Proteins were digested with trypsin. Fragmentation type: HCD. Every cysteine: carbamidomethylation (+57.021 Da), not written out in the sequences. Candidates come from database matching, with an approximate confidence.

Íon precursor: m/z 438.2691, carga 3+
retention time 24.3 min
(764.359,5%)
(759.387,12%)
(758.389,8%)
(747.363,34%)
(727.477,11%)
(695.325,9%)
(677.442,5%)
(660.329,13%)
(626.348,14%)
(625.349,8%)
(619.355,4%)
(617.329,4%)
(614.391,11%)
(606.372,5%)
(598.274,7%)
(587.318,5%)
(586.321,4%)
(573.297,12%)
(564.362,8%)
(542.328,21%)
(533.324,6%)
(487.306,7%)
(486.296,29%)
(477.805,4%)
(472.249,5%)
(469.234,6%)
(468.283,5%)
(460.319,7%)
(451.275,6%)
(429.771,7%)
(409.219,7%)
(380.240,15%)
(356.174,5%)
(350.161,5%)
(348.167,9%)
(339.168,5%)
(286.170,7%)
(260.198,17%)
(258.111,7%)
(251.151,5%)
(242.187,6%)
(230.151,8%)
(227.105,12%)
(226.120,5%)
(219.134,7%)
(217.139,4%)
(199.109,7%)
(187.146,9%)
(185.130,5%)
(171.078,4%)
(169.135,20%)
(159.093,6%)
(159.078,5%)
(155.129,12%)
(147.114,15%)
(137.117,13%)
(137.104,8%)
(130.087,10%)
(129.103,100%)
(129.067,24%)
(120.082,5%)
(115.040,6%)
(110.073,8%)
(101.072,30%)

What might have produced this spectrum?
TKEGAVLKPELK (99%)

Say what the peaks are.
147.114 y1; 260.198 y2; 486.296 y4; 614.391 y5; 727.477 y6; 477.805 y9^2; 542.328 y10^2; 606.372 y11^2; 230.151 b2; 586.321 b6; 129.103 y1-H2O; 130.087 y1-NH3; 242.187 y2-H2O; 468.283 y4-H2O; 533.324 y10-H2O^2; 258.111 int EGA

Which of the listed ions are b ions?
b2 and b6.

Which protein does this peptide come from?
Proteasome adapter and scaffold protein ECM29 (ECPAS, Q5VYK3), residues 314 to 325.

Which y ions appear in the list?
y1, y2, y4, y5, y6, y9, y10 and y11.

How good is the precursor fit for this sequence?
The calculated m/z is 438.2660, so the error is +7.0 ppm.